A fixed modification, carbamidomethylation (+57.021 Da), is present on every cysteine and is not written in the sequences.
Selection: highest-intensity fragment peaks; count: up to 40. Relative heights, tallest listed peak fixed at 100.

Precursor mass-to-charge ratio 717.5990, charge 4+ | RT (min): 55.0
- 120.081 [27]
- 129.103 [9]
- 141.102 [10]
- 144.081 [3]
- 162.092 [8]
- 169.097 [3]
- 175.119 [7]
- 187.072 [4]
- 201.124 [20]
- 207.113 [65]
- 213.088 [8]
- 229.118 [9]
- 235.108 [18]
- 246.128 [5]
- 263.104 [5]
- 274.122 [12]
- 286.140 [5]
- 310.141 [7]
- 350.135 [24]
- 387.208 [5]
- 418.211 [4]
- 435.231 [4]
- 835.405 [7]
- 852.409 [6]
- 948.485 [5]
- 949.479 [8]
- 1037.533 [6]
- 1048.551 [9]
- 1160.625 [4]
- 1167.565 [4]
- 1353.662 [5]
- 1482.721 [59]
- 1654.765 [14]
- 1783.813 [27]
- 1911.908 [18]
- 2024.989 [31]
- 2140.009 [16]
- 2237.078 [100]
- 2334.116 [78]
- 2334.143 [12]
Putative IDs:
#1 SFDIAPPDLKEGDERCPYLQTPYR [0.99]
Modified residues: only the fixed ones
Precursor error: +2.5 ppm
Backbone bonds with an ion: 14 of 23
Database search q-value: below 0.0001
From protein: 2,3-bisphosphoglycerate-dependent phosphoglycerate mutase (gpmA, A0A0B7GTS8)
Stretches of unproven order: S1-F2, I4-A5, G12-D13, R15-C16, P17-T21, P22-Y23
Assignments: 120.081 (Imm-F), 141.102 (int AP-CO), 169.097 (int AP), 175.119 (y1), 187.072 (int EG), 201.124 (int DI-CO), 207.113 (a2), 213.088 (int PD), 229.118 (int DI), 235.108 (b2), 263.104 (int FD), 310.141 (int PPD), 350.135 (b3), 418.211 (y3-NH3), 435.231 (y3), 1037.533 (y8), 1167.565 (y19²⁺), 1353.662 (y10), 1482.721 (y11), 1654.765 (y13), 1783.813 (y14), 1911.908 (y15), 2024.989 (y16), 2140.009 (y17), 2237.078 (y18), 2334.116 (y19)

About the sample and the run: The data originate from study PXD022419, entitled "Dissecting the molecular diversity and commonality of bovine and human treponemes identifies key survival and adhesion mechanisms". Experimental condition: material: cell pellet. The protein sample was treated with trypsin for digestion. For these measurements the instrument was Q Exactive.